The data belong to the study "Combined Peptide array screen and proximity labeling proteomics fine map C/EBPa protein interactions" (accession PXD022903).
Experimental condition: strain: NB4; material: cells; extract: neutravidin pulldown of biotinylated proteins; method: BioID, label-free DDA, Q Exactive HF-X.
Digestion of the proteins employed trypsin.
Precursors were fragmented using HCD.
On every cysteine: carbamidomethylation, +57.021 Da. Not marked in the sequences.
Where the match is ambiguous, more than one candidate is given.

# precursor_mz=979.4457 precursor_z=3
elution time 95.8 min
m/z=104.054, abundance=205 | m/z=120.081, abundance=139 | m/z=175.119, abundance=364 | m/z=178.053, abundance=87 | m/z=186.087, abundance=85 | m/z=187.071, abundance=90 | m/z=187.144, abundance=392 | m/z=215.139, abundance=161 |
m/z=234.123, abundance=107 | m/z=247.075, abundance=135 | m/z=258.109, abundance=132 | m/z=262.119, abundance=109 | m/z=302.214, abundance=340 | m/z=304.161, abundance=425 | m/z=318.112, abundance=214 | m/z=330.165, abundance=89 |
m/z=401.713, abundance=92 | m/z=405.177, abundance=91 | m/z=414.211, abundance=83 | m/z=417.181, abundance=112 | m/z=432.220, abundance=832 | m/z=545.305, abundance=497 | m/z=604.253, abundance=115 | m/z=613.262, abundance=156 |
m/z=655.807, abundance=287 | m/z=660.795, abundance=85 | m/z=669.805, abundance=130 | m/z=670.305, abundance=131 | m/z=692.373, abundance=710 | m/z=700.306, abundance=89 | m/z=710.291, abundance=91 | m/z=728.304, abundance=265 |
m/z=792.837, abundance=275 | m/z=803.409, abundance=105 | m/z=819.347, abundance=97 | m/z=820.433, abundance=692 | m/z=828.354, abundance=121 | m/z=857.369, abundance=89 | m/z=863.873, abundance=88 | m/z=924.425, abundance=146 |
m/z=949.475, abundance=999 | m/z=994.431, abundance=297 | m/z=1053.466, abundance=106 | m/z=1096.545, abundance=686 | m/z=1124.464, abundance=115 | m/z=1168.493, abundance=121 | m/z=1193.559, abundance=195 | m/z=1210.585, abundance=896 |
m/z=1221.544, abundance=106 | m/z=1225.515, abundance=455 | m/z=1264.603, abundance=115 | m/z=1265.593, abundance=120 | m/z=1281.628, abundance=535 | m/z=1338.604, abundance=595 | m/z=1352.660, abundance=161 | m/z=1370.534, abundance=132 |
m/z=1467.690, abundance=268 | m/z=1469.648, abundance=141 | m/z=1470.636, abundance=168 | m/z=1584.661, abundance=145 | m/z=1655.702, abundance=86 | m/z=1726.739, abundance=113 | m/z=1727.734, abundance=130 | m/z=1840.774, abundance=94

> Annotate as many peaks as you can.
- Imm-M, 104.054
- Imm-F, 120.081
- y1, 175.119
- int. AN, 186.087
- int. DA, 187.071
- a2, 187.144
- b2, 215.139
- int. NF-CO, 234.123
- int. MD, 247.075
- int. EQ, 258.109
- int. NF, 262.119
- y2, 304.161
- int. MDA, 318.112
- b3, 330.165
- y6-H2O++, 401.713
- int. FEQ, 405.177
- y3-H2O, 414.211
- int. DGIM, 417.181
- y3, 432.220
- y4, 545.305
- b11-H2O++, 604.253
- b11++, 613.262
- b12-H2O++, 660.795
- b12++, 669.805
- b12++ isotope, 670.305
- y5, 692.373
- a6, 700.306
- b6-H2O, 710.291
- b6, 728.304
- b14++, 792.837
- y6-NH3, 803.409
- b15-H2O++, 819.347
- y6, 820.433
- b15++, 828.354
- b16++, 863.873
- b8, 924.425
- y7, 949.475
- b18++, 994.431
- b9, 1053.466
- y8, 1096.545
- b10, 1168.493
- y9-NH3, 1193.559
- y9, 1210.585
- b11, 1225.515
- y10-NH3, 1264.603
- y10, 1281.628
- b12, 1338.604
- y11, 1352.660
- y12, 1467.690
- b13, 1469.648
- b14, 1584.661
- b15, 1655.702
- b16, 1726.739
- b16 isotope, 1727.734
- b17, 1840.774

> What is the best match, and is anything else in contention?
- TLDCTHPVEDGIMDAANFEQFLQER: firm

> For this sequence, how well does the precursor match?
From the calculated m/z, 979.4445, an error of +1.2 ppm follows.

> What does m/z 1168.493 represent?
m/z 1168.493 represents b10, namely the first 10 residues (TLDCTHPVED), charge 1+.

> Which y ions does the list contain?
y1, y2, y3, y4, y5, y6, y7, y8, y9, y10, y11 and y12.

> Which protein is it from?
Large ribosomal subunit protein eL22 (RPL22, P35268), residues 22 to 46.